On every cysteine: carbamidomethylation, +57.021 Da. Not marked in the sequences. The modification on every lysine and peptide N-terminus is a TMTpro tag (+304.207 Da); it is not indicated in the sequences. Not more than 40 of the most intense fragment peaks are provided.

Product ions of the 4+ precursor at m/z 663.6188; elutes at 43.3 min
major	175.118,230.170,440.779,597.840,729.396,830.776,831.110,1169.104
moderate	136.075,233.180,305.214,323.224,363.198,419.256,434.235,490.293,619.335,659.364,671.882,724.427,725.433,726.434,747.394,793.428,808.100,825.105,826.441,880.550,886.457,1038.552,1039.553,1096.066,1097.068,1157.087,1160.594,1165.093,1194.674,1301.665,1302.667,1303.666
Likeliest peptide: not identified
Neutral mass: 2650.446 Da

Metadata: Organism(s): Homo sapiens. The protease used was trypsin. Mass spectrometer Orbitrap Exploris 480, fragmentation HCD.